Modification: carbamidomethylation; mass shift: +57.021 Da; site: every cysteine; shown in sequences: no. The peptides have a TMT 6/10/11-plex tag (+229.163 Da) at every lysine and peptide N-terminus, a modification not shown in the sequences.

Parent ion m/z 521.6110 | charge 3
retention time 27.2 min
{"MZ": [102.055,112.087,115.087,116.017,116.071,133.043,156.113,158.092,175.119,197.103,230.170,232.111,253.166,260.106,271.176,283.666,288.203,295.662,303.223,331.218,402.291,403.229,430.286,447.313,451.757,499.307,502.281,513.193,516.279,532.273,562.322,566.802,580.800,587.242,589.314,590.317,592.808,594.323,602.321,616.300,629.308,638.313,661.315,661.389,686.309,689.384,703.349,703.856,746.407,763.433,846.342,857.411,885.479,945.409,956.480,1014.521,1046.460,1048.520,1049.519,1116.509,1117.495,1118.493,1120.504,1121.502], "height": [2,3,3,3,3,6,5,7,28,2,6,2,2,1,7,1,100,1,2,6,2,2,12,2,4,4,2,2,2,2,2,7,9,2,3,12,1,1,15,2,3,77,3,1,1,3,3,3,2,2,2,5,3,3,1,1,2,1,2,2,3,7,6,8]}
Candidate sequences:
1. TVCVGREEDIR [very high]
Modified residues: only the fixed ones
Elemental formula: C61[13C]4H112N19[15N]O22S
Mass error: +1.7 ppm
Matched intensity: 75%
Backbone bonds with an ion: 10 of 10
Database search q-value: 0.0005
Protein match: Rieske domain-containing protein (Rfesd, A6I4F6)
Residues: 14-24
Protein's organism: Rattus norvegicus
Residues the ladder does not order: none
Fragment matches: 102.055: E immonium | 112.087: R-NH3 immonium | 133.043: C(cam) immonium | 158.092: y(1)-NH3 | 175.119: y(1) | 230.170: tag ion | 232.111: VC-CO internal | 260.106: VC internal | 271.176: y(2)-NH3 | 288.203: y(2) | 303.223: a(1) | 331.218: b(1) | 402.291: a(2) | 403.229: y(3) | 430.286: b(2) | 451.757: b(6)++ | 516.279: b(7)++ | 532.273: y(4) | 562.322: a(3) | 580.800: b(8)++ | 590.317: b(3) | 629.308: b(9)-H2O++ | 638.313: b(9)++ | 661.315: y(5) | 661.389: a(4) | 689.384: b(4) | 746.407: b(5) | 857.411: y(7)-NH3 | 885.479: b(6)-NH3 | 956.480: y(8)-NH3 | 1014.521: b(7)-NH3 | 1116.509: y(9)-NH3

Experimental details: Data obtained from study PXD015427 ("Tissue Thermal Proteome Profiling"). Sample: Rattus norvegicus. The proteins had been digested by trypsin. The spectra come from Q Exactive, and fragmentation was by HCD.